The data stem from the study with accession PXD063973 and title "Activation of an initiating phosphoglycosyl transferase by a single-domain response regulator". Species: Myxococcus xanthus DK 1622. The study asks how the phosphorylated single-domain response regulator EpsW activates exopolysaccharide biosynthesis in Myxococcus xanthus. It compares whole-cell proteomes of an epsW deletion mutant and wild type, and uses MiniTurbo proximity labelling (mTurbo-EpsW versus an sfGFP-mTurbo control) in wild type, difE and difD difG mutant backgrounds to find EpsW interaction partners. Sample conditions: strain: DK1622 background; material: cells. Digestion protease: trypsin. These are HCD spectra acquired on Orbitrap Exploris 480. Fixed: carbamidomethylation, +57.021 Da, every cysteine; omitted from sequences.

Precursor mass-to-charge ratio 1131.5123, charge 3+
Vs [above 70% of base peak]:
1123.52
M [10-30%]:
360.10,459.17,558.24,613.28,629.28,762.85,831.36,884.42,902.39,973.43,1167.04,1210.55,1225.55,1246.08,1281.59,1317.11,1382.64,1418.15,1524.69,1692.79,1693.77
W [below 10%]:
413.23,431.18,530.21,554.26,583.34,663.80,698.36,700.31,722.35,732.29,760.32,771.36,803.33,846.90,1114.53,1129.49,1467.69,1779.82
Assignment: DEDVVAMAAASSPPSGGASPAPTTPEDADDAVHTR
Reliability: confident
Modifications: none; Formula: C139H218N40O57S; Monoisotopic mass: 3391.5110 Da; Precursor error: +1.2 ppm; Bonds covered: 19 of 34
Marked peaks: 1123.52 [y(23)^2]; 360.10 [b(3)]; 1167.04 [y(24)^2]; 613.28 [y(11)^2]; 459.17 [b(4)]; 1210.55 [y(25)^2]; 1281.59 [y(27)^2]; 1225.55 [y(11)]; 1246.08 [y(26)^2]; 1317.11 [y(28)^2]; 762.85 [y(14)^2]; 831.36 [b(8)]; 902.39 [b(9)]; 1418.15 [y(30)^2]; 629.28 [b(6)]; 1524.69 [y(14)]; 1692.79 [y(16)]; 973.43 [b(10)]; 558.24 [b(5)]; 884.42 [y(8)]; 1382.64 [y(29)^2]; 760.32 [b(7)]; 846.90 [y(16)^2]; 413.23 [y(3)]; 1467.69 [y(31)^2]; 431.18 [a(4)]; 583.34 [y(5)]; 698.36 [y(6)]; 663.80 [y(12)^2]; 1779.82 [y(17)]; 1114.53 [y(23)-H2O^2]; 1129.49 [b(12)-H2O]